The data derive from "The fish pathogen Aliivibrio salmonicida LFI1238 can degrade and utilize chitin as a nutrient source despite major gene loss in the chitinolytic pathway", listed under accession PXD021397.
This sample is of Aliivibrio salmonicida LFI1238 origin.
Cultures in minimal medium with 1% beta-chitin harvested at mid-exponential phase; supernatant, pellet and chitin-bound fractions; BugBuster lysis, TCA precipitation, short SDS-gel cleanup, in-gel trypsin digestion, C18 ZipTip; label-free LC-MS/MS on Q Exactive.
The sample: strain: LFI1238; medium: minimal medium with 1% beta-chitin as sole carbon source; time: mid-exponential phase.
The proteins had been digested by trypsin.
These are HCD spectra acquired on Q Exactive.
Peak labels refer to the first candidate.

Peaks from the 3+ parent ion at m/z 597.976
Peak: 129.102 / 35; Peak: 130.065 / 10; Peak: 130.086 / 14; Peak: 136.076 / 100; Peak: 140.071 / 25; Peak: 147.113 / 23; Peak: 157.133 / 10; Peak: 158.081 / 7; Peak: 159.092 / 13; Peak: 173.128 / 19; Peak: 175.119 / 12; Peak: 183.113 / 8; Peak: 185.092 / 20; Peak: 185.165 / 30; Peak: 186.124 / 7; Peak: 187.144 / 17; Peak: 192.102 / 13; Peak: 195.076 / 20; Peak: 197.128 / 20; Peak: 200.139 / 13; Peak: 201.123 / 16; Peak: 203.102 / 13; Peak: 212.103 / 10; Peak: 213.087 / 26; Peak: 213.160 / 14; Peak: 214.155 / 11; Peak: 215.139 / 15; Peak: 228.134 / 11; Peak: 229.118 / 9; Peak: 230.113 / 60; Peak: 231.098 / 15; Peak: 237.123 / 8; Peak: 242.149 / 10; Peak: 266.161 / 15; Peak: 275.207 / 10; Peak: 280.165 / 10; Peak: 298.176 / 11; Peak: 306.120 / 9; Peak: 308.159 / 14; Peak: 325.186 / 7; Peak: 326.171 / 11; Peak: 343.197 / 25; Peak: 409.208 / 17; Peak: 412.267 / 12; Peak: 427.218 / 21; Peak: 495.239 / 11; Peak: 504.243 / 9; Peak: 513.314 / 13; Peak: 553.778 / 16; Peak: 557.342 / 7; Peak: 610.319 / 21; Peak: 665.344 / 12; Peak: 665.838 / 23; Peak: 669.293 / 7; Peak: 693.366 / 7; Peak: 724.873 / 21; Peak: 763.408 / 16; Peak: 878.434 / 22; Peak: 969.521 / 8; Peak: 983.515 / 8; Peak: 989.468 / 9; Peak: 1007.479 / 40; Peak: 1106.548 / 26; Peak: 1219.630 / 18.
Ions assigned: 147.11 = y1, 275.21 = y2, 412.27 = y3, 513.31 = y4, 763.41 = y6, 878.43 = y7, 1007.48 = y8, 504.24 = y8(2+), 1106.55 = y9, 553.78 = y9(2+), 1219.63 = y10, 610.32 = y10(2+), 724.87 = y12(2+), 231.10 = b2, 129.10 = y1-H2O, 130.09 = y1-NH3, 989.47 = y8-H2O, 495.24 = y8-H2O(2+), 665.34 = y11-H2O(2+), 665.84 = y11-NH3(2+), 213.09 = b2-H2O, 326.17 = b3-H2O, 427.22 = b4-H2O, 203.10 = a2, 185.17 = int(LV-CO), 187.14 = int(TI-CO), 197.13 = int(TI-H2O), 201.12 = int(VE-CO), 212.10 = int(TQ-H2O), 213.16 = int(LV), 214.16 = int(QL-CO), 215.14 = int(TI), 229.12 = int(VE), 230.11 = int(TQ), 242.15 = int(QL), 266.16 = int(HK), 325.19 = int(ITQ-H2O), 343.20 = int(ITQ), 136.08 = Y immonium
Leading candidate: ETITQLVEDSYTHKK, 99%
Chemical formula: C78H126N20O28 | Calculated monoisotopic mass: 1790.9050 Da | Matched intensity: 73% | Bonds covered: 11 of 14 | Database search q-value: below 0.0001 | Source protein: Elongation factor G (fusA, B6ENH1) | Location: 481-495 | Organism: Aliivibrio salmonicida | Observed mass: 1790.906 Da